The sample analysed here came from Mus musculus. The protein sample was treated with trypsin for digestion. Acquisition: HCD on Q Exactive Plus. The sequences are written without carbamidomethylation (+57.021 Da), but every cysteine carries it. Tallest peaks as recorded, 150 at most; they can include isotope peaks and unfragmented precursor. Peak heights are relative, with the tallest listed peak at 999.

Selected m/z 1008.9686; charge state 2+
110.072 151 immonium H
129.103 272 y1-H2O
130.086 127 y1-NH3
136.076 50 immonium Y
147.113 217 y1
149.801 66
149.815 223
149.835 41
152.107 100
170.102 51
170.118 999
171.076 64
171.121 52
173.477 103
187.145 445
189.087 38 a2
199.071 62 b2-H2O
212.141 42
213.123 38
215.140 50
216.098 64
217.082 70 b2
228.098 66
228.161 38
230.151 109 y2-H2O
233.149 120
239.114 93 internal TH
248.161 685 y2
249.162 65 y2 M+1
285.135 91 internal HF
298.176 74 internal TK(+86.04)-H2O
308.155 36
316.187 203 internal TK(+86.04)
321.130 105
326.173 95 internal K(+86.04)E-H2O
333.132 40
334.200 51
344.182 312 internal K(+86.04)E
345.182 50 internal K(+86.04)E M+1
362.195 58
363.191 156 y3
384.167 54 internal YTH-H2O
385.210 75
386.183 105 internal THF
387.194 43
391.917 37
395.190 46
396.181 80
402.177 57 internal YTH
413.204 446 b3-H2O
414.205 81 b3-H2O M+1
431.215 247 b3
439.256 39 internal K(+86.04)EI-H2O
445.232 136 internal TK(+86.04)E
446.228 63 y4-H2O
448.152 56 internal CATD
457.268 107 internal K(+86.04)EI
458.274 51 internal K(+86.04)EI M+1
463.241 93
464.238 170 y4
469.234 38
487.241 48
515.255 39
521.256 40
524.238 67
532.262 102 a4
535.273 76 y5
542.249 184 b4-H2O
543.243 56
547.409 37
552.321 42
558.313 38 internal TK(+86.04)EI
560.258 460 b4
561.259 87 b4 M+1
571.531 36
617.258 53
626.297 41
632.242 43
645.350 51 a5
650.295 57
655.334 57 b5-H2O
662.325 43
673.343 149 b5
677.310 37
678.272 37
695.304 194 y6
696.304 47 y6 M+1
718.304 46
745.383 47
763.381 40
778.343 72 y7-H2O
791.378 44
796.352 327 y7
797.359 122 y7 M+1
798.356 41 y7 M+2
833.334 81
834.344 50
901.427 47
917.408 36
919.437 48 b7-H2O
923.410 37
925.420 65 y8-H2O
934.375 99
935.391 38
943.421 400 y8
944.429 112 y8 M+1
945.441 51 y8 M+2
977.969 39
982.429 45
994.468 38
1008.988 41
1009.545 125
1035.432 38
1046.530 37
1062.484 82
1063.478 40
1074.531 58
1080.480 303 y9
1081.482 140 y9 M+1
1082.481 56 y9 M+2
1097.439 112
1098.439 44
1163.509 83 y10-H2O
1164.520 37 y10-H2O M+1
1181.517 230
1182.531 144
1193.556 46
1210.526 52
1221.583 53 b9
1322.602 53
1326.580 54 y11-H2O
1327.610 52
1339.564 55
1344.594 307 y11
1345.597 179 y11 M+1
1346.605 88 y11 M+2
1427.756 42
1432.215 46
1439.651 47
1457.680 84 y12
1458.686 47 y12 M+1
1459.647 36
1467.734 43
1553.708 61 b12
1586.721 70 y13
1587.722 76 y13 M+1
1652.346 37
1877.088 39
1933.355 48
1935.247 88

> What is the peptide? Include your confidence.
DTK(+86.04)EIYTHFTCATDTK, probable

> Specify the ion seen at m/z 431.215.
m/z: 431.215 | Ion: b3 | Description: the first 3 residues (DTK), charge 1+